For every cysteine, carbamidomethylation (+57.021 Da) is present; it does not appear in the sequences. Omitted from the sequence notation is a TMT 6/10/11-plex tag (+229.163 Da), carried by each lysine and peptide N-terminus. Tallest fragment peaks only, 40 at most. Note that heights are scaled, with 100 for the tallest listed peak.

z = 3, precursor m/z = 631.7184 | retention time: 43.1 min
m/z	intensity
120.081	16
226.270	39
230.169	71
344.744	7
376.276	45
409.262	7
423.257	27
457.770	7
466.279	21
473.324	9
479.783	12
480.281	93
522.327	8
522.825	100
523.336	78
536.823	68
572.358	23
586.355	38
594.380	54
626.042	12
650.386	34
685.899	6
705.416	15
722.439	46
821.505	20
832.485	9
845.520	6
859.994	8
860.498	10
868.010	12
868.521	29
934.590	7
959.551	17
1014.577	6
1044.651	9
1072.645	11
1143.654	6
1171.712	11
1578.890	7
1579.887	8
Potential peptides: {"EKENLVQAFK": "99%"}
Modified residues: only the fixed ones; Molecular formula: C78[13C]12H148N17[15N]3O23; Monoisotopic mass: 1892.1340 Da; Mass error: -0.3 ppm; Bonds covered: 7 of 9; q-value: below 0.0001; Species: Homo sapiens; Observed mass: 1892.133 Da; Stretches of unproven order: E1-E3
Matched peaks:
F immonium	120.081
whole tag	230.169
y1+	376.276
b3++	423.257
b4++	480.281
y2+	523.336
b5++	536.823
b6++	586.355
y3+	594.380
precursor-NH3+++	626.042
b7++	650.386
b8++	685.899
y4-NH3+	705.416
y4+	722.439
y5+	821.505
b3+	845.520
y6+	934.590
b4+	959.551
b5+	1072.645
b6+	1171.712

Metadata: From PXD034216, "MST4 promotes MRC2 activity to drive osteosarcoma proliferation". Organism of origin: Homo sapiens. Sample conditions: strain: SaOS-2; material: osteosarcoma cells; tmt mix: MST4 overexpression and empty vector control, three replicates each. Digestion: trypsin. MS/MS on Orbitrap Fusion, fragmentation by HCD.